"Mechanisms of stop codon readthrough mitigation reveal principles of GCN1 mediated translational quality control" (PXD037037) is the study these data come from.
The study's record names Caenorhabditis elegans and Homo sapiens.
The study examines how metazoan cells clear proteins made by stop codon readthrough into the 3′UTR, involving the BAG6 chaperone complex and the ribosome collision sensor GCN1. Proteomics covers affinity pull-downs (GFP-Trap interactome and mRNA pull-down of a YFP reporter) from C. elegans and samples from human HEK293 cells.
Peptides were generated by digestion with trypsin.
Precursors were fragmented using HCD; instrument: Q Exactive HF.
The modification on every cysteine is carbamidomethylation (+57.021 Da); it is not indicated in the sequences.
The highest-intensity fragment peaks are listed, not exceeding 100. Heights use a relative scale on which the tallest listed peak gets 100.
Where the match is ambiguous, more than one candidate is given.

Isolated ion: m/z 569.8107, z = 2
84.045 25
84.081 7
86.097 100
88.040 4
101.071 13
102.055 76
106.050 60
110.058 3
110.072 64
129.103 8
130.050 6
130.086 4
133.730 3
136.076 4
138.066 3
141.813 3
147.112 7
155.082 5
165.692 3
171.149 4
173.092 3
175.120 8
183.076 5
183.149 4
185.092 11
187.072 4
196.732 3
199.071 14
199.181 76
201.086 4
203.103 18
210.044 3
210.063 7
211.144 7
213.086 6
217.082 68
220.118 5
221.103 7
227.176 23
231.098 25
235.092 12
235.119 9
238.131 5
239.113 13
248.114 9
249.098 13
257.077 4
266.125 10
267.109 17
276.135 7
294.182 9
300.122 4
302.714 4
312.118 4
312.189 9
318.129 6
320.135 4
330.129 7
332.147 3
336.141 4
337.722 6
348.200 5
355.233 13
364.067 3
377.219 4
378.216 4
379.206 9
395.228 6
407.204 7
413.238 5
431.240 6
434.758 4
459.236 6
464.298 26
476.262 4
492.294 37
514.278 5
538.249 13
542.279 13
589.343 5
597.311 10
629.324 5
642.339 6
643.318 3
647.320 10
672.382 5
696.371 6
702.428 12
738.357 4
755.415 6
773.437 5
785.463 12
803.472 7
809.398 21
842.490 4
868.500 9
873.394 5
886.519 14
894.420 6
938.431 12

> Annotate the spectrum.
106.050 is y1, 235.092 is y2, 336.141 is y3, 647.320 is y6, 227.176 is b2, 355.233 is b3, 492.294 is b4, 589.343 is b5, 702.428 is b6, 803.472 is b7, 88.040 is y1-H2O, 217.082 is y2-H2O, 318.129 is y3-H2O, 629.324 is y6-H2O, 894.420 is y8-H2O, 785.463 is b7-H2O, 886.519 is b8-H2O, 199.181 is a2, 464.298 is a4, 183.149 is int PL-CO, 185.092 is int TT-H2O, 203.103 is int TT, 211.144 is int PL, 213.086 is int TE-H2O, 231.098 is int TE, 235.119 is int HP, 238.131 is int QH-CO, 266.125 is int QH, 294.182 is int PLT-H2O, 312.189 is int PLT, 332.147 is int TTE, 348.200 is int HPL, 379.206 is int IQH, 413.238 is int PLTT, 476.262 is int IQHP, 542.279 is int PLTTE, 84.045 is immonium E-H2O, 86.097 is immonium L/I, 101.071 is immonium Q, 102.055 is immonium E, 110.072 is immonium H

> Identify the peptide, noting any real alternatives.
IIQHPLTTES
P(correct): 0.99

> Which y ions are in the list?
y1, y2, y3 and y6.